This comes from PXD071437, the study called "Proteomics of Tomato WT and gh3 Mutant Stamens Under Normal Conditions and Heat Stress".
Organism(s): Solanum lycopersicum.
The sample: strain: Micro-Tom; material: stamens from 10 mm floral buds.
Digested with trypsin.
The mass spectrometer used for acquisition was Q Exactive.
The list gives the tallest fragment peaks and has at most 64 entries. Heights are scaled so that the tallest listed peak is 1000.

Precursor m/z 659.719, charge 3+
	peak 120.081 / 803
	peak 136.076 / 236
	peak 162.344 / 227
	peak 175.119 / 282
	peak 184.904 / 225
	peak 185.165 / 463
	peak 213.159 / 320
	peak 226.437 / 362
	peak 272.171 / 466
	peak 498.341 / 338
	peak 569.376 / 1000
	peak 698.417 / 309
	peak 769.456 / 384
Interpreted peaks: y_1 +R 175.119, y_2 +P 272.171, y_4 +II 498.341, y_5 +A 569.376, y_6 +E 698.417, y_7 +A 769.456, b_2 +VL 213.159, a_2 185.165
Possible peptides:
1. VLNPTILVAADTAEAIIPR, probability 0.90
Mods: none | Formula: C89H153N23O27 | Calculated mass: 1976.1306 Da | Intensity explained: 66% | Bond coverage: 7 of 18 | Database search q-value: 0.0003 | Source protein: Maf-like protein (A0A3Q7GAY2) | Measured neutral mass: 1976.135 Da | Order not shown by the fragments: V1-L2, N3-T12